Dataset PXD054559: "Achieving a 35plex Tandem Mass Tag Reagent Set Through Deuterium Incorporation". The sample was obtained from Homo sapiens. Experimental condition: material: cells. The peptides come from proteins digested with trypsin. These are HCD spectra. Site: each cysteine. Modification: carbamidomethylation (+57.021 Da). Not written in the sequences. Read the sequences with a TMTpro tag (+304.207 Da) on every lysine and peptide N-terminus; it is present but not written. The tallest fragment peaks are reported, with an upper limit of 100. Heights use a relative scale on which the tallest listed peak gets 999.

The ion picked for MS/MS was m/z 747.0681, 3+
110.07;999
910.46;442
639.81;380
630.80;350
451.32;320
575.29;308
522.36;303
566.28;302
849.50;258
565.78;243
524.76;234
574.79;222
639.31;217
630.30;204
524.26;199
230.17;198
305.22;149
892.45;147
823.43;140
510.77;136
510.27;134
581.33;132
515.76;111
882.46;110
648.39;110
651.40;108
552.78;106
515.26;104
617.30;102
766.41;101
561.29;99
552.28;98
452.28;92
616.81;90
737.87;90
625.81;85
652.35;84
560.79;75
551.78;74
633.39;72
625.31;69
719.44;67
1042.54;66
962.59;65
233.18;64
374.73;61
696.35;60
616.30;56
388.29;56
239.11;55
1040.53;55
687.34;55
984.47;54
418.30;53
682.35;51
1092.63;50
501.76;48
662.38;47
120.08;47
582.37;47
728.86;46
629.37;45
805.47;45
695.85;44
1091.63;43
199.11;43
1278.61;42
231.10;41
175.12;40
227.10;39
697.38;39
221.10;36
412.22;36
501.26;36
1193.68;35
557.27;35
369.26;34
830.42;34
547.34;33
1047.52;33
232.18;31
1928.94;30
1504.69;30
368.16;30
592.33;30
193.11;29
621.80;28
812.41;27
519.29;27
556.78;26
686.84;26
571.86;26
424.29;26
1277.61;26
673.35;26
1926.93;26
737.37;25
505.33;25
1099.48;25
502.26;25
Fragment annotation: 451.32 y1, 522.36 y2, 651.40 y3, 374.73 y4²⁺, 849.50 y5, 962.59 y6, 1091.63 y7, 452.28 b1, 581.33 b2, 766.41 b4, 823.43 b5, 910.46 b6, 1047.52 b7, 524.26 b7²⁺, 574.79 b8²⁺, 1277.61 b9, 639.31 b9²⁺, 695.85 b10²⁺, 505.33 y2-NH3, 633.39 y3-H2O, 892.45 b6-H2O, 515.26 b7-H2O²⁺, 565.78 b8-H2O²⁺, 630.30 b9-H2O²⁺, 686.84 b10-H2O²⁺, 737.37 b11-H2O²⁺, 424.29 a1, 882.46 a6, 199.11 int TP, 221.10 int HT-H2O, 227.10 int PE, 231.10 int TE, 239.11 int HT, 368.16 int HTE, 110.07 immonium H, 120.08 immonium F, 305.22 intact tag, 515.76 b7-H2O²⁺ M+1, 524.76 b7²⁺ M+1, 566.28 b8-H2O²⁺ M+1, 575.29 b8²⁺ M+1, 696.35 b10²⁺ M+1, 1092.63 y7 M+1
Top hit: FEANGSHTEITPEAK
Conf.: 99%
PTMs: only the fixed ones
Elemental formula: C86[13C]14H157N21[15N]4O32
Theoretical neutral mass: 2238.1778 Da
Precursor mass error: +2.1 ppm
Bond coverage: 13 of 14
Organism: Homo sapiens